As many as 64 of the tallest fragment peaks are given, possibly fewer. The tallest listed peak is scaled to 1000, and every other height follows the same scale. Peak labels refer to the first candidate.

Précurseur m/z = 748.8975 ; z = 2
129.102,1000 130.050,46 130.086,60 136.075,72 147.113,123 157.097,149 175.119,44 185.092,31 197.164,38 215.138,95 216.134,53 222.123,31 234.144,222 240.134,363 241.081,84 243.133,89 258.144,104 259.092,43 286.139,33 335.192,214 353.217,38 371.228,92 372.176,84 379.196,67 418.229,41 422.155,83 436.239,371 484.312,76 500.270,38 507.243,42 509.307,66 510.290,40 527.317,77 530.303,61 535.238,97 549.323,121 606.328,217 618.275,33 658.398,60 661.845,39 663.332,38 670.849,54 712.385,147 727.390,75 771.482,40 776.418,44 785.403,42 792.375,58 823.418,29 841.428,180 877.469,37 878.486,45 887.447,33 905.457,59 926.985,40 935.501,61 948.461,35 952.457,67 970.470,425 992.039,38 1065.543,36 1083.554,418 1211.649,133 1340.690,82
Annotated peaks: a1+ 129.102 | y1-NH3+ 130.086 | Imm-Y 136.075 | y1+ 147.113 | b1+ 157.097 | int(IT) 215.138 | y2-H2O+ 216.134 | y2+ 234.144 | int(EE-H2O) 241.081 | int(LE) 243.133 | a2+ 258.144 | int(EE) 259.092 | b2+ 286.139 | y3+ 335.192 | int(EKL-H2O) 353.217 | int(EKL) 371.228 | int(LEE) 372.176 | y4-H2O+ 418.229 | int(EEY) 422.155 | y4+ 436.239 | int(EKLE) 500.270 | int(EYIT) 507.243 | b4-H2O+ 509.307 | b4-NH3+ 510.290 | b4+ 527.317 | int(LEEY) 535.238 | y5+ 549.323 | y10++ 606.328 | y11-H2O++ 661.845 | y11++ 670.849 | y6+ 712.385 | b6+ 785.403 | y7-H2O+ 823.418 | y7+ 841.428 | b7+ 948.461 | y8-H2O+ 952.457 | y8+ 970.470 | y9-H2O+ 1065.543 | y9+ 1083.554 | y10+ 1211.649 | y11+ 1340.690
Shortlist: {"(+43.01)-IEKLEEYITTSK": 0.99}
Modifications: carbamylation on the N-terminus
Elemental formula: C66H109N15O24
Matched intensity: 79%
Organism: Homo sapiens
Observed mass: 1495.780 Da

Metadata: Origin (species): Homo sapiens. Experimental condition: clinical group: histologically normal; time: fetal; material: testis; extract: basic reversed-phase peptide fractionation; method: basic reversed-phase fractionation, LTQ Orbitrap Elite; fraction: 07. Enzyme used for proteolysis: trypsin. Spectra were acquired by HCD fragmentation.